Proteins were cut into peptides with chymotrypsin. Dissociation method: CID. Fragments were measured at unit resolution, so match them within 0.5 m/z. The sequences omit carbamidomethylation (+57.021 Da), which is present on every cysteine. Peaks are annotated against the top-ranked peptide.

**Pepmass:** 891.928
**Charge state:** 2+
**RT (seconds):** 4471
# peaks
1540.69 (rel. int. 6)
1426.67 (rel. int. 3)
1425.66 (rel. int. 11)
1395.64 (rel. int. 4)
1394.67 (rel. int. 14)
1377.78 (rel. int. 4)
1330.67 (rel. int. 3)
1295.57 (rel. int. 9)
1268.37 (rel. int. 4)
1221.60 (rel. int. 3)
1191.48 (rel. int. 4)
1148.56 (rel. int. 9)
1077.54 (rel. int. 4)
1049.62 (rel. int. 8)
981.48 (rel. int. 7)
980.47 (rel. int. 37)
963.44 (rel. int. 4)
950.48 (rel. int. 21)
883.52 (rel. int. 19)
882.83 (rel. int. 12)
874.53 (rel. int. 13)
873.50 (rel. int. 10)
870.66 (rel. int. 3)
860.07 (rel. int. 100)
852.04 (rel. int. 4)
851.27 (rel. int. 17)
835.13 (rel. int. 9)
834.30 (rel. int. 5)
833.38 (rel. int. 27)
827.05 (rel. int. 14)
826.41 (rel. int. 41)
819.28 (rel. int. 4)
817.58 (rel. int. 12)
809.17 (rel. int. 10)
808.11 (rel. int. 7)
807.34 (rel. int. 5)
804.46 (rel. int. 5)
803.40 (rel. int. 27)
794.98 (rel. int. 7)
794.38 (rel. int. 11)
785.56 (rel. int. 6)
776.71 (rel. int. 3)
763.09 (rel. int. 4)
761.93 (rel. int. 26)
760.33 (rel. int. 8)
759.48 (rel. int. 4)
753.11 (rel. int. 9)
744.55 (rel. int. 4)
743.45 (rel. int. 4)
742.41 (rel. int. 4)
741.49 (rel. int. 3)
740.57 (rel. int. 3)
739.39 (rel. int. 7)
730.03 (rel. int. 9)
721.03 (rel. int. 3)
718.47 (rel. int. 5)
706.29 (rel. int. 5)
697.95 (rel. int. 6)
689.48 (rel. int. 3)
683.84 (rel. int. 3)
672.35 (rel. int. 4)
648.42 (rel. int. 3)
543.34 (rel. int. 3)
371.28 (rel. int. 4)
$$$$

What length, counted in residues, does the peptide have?
15 residues.

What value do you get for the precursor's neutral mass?
Evaluating 2 × (m/z − 1.00728) gives 1781.841 Da.

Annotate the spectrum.
706.29 = y6; 803.40 = y7; 950.48 = y8; 1221.60 = y10; 1425.66 = y12; 1540.69 = y13; 835.13 = y14++; 718.47 = b6; 833.38 = b7; 980.47 = b8; 1077.54 = b9; 1148.56 = b10; 1295.57 = b11; 1394.67 = b12; 826.41 = b14++; 371.28 = y3-H2O; 963.44 = b8-NH3; 1049.62 = a9; 761.93 = b13++ or y13-H2O++; 882.83 = precursor-H2O++; 804.46 = y7 13C; 834.30 = b7 13C; 981.48 = b8 13C; 1395.64 = b12 13C; 1426.67 = y12 13C

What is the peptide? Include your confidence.
NKDGFRDFPAM[Oxidation]VQEL [99%]

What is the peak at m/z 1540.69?
Peak m/z 1540.69 -> y13: the last 13 residues (DGFRDFPAMVQEL), charge 1+.

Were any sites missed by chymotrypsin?
Cleavage was missed after F5, for a total of 1.